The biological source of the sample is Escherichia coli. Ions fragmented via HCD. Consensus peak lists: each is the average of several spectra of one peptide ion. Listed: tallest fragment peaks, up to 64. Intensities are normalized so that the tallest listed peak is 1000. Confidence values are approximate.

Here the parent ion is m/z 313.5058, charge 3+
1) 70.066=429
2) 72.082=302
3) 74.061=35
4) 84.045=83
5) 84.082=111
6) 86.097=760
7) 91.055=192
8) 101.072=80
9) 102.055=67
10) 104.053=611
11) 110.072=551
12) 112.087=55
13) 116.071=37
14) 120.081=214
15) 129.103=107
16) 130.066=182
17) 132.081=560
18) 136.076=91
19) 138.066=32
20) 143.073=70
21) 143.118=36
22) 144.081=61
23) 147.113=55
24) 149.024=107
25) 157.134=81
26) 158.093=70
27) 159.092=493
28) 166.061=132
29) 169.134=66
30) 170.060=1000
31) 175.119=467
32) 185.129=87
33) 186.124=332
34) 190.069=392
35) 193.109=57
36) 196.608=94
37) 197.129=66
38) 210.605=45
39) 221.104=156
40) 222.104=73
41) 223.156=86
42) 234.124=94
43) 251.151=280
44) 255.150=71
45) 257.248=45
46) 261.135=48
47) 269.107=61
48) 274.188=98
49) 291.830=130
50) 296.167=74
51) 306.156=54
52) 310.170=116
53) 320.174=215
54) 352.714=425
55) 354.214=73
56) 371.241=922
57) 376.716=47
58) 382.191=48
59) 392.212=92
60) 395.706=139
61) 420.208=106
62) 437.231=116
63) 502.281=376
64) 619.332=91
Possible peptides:
#1 WLHMPVR: 99%
PTMs: none; Formula: C44H67N13O8S; Share of listed intensity explained: 53%; Bonds covered: 6 of 6; From protein: DNA mismatch repair protein MutS (mutS, P23909); Residues: 310-316; Residues the ladder does not order: none
Labelled peaks: 70.066 immonium P; 72.082 immonium V; 86.097 immonium L/I; 104.053 immonium M; 110.072 immonium H; 112.087 immonium R-NH3; 158.093 y(1)-NH3; 159.092 immonium W; 169.134 int PV-CO; 175.119 y(1); 186.124 y(3)++; 197.129 int PV; 223.156 int LH-CO; 251.151 int LH; 269.107 int HM; 274.188 y(2); 320.174 y(5)++; 354.214 y(3)-NH3; 371.241 y(3); 376.716 y(6)++; 382.191 int LHM; 437.231 b(3); 502.281 y(4)